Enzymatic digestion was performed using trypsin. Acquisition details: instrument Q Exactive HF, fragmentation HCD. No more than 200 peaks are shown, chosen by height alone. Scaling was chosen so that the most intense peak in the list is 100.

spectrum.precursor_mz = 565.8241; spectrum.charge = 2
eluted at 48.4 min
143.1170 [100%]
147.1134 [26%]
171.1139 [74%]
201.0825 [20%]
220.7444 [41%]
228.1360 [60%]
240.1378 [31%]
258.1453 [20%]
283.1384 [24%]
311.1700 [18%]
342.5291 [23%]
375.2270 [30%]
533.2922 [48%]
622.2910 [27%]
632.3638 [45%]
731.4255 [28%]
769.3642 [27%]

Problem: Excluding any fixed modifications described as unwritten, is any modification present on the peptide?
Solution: No.

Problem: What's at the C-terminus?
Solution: Lysine [K].

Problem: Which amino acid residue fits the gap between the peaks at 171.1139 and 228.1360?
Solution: A difference of 57.0221 is observed; it matches glycine (G), residue mass 57.0215.

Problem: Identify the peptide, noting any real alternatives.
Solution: VAGATVVGTVEK, very high, 99%

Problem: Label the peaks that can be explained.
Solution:
| m/z | ion |
|---|---|
| 147.11 | y1+ |
| 375.23 | y3+ |
| 533.29 | y5+ |
| 632.36 | y6+ |
| 731.43 | y7+ |
| 171.11 | b2+ |
| 228.14 | b3+ |
| 258.15 | y2-H2O+ |
| 143.12 | a2+ |

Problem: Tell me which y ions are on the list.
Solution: y1, y3, y5, y6 and y7.

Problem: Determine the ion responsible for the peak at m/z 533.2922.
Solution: The peak at m/z 533.2922 is y5+: the last 5 residues (GTVEK), charge 1+.